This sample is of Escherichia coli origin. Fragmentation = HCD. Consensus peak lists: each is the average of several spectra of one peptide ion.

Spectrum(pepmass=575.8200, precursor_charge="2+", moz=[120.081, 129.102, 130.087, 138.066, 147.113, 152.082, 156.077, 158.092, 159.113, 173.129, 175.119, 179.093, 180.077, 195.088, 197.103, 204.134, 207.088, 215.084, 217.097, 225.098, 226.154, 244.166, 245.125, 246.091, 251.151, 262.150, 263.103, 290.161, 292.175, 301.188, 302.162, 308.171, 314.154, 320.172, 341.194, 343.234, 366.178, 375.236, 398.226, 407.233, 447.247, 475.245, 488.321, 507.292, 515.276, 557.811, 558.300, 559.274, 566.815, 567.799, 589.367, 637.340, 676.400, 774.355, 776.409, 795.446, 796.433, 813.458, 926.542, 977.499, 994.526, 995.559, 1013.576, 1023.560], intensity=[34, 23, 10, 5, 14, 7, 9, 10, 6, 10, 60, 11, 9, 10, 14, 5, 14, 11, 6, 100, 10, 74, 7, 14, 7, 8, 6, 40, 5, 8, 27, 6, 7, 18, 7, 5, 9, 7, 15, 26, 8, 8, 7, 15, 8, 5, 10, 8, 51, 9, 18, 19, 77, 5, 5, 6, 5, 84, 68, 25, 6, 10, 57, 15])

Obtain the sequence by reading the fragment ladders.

Since the precursor at m/z 575.8200 has charge 2+, its neutral mass is 1149.625 Da.

Start at 19.018 (water plus a proton) and follow the y series from the C-terminus:
y1 175.119: +156.101 = R
y2 262.150: +87.031 = S
y3 375.236: +113.086 = L/I
y4 488.321: +113.085 = L/I
y5 589.367: +101.046 = T
y6 676.400: +87.033 = S
y7 813.458: +137.058 = H
y8 926.542: +113.084 = L/I
y9 1013.576: +87.034 = S
From the final y ion to the full peptide (MH+): 137.06 = H

b-ion series, N-terminus onward, starting at 1.007 (a proton):
b2 225.098: +224.091 = a gap that fits H + S (order open)
b4 475.245: +250.147 = a gap that fits H + L/I (order open)
b(n) 776.409: +301.164 = a stretch of undetermined residues
Step from the final b ion to the whole peptide (MH+ - H2O): 356.21 = a stretch of undetermined residues

The matched peptide is HSLHSTLLSR, calculated mass 1149.625 Da. The masses do not tell L from I, so that choice is not read from the ladders.

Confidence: 99%
Assigned peaks: 158.092 is y1-NH3 | 175.119 is y1 | 197.103 is a2 | 207.088 is b2-H2O | 225.098 is b2 | 245.125 is y2-NH3 | 251.151 is int(LH) | 262.150 is y2 | 320.172 is b3-H2O | 375.236 is y3 | 398.226 is y7-H2O++ | 407.233 is y7++ | 447.247 is a4 | 475.245 is b4 | 488.321 is y4 | 507.292 is y9++ | 566.815 is prec-H2O++ | 589.367 is y5 | 676.400 is y6 | 776.409 is b7 | 795.446 is y7-H2O | 796.433 is y7-NH3 | 813.458 is y7 | 926.542 is y8 | 995.559 is y9-H2O | 1013.576 is y9